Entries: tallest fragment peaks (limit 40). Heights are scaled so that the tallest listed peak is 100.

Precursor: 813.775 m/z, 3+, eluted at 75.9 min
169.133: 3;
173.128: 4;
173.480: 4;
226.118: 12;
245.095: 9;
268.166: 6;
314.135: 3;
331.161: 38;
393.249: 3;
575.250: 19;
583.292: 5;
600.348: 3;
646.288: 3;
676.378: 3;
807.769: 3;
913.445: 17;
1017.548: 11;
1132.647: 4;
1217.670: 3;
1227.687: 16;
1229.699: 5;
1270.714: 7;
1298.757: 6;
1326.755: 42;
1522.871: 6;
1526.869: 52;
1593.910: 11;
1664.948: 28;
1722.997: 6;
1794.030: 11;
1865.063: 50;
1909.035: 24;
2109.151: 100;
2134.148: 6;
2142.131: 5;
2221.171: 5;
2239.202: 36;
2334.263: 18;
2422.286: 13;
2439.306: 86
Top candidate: SLPPPAQRLQEPLVPVAAPM[+15.9949]PQS
Reliability: fairly confident, 90%
Elemental formula: C109H179N29O32S | Calculated mass: 2438.2992 Da | Share of listed intensity explained: 71% | Bonds covered: 9 of 22 | Protein: Synaptojanin-1 (SYNJ1, O43426) | Position in protein: 1252-1274 | Species: Homo sapiens | Neutral mass: 2438.303 Da
Matched peaks: a2 173.128, PQ internal 226.118, PM[+15.9949] internal 245.095, PVA internal 268.166, y3-NH3 314.135, y3 331.161, y5 575.250, PVAAPM[+15.9949] internal 583.292, y6 646.288, parent-H2O+++ 807.769, y9 913.445, b11 1217.670, b14 1526.869, b16 1722.997, b17 1794.030, b18 1865.063, b20 2109.151, y20 2142.131, y21-H2O 2221.171, y21 2239.202, b22 2334.263, parent 2439.306

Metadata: The sample material stems from Homo sapiens. Sample conditions: run type: fraction series; strain: SK-N-MC expressing HLA-A*02:01; material: cells; health: Ewing sarcoma; treatment: untreated; extract: HLA class I peptides (bb7.2 immunoprecipitation); fraction: 4. There was no protease digestion in this experiment. Spectrometer: Orbitrap Fusion.